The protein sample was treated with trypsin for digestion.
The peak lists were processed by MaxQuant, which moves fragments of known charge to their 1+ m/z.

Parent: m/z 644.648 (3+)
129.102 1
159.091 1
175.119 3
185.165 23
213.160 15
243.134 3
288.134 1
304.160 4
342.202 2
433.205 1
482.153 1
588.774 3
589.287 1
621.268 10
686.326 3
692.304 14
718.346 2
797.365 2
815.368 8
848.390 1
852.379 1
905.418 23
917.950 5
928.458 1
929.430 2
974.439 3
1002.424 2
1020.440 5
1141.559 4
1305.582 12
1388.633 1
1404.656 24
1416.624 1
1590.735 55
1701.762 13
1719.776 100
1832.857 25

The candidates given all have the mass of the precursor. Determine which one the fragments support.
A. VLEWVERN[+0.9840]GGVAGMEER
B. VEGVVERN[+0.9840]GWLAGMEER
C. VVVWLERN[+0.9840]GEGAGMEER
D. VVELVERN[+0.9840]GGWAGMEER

A = VLEWVERN[+0.9840]GGVAGMEER.

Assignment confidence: 0.98
Annotation:
175.119,y(1)
304.160,y(2)
433.205,y(3)
621.268,y(5)
692.304,y(6)
848.390,y(8)
905.418,y(9)
1020.440,y(10)
588.774,y(11)^2+
1305.582,y(12)
1404.656,y(13)
1590.735,y(14)
1719.776,y(15)
1832.857,y(16)
213.160,b(2)
342.202,b(3)
1141.559,b(10)
1002.424,y(10)-H2O
1701.762,y(15)-H2O
185.165,a(2)
243.134,internal LE
159.091,immonium W